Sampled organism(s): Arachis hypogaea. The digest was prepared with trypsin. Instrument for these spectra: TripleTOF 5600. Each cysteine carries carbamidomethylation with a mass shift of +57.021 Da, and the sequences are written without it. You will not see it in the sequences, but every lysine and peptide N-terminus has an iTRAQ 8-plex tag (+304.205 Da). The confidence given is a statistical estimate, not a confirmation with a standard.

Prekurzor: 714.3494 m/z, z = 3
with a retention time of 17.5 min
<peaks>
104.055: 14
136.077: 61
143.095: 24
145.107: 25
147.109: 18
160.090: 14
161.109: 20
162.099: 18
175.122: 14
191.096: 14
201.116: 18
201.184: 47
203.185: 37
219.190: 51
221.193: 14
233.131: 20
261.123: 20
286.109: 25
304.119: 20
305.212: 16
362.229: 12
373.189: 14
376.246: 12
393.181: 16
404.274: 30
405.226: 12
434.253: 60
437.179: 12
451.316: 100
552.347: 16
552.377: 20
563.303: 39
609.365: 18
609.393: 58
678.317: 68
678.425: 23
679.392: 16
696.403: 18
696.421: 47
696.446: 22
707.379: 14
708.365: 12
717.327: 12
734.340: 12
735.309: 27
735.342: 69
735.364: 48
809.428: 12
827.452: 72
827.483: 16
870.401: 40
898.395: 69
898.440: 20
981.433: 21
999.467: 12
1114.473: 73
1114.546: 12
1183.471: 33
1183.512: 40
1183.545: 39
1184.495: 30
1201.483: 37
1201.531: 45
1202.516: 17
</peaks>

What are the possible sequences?
EEN(+0.98)GYTDSIMSGTK (very strong)

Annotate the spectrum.
ion	m/z
Imm-M	104.06
Imm-Y	136.08
intact tag	305.21
y5-H2O++	405.23
b1	434.25
y1	451.32
y2	552.38
b2	563.30
y3	609.39
b3	678.32
y4-NH3	679.39
y4	696.42
prec-H2O+++	708.37
b4-H2O	717.33
b4	735.34
y5	827.45
b5	898.40
b6-H2O	981.43
b6	999.47
b7	1114.47
b8-H2O	1183.51
b8-NH3	1184.50
b8	1201.53

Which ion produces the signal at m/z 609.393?
m/z 609.393 represents y3, namely the last 3 residues (GTK), charge 1+.

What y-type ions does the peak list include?
y1, y2, y3, y4 and y5.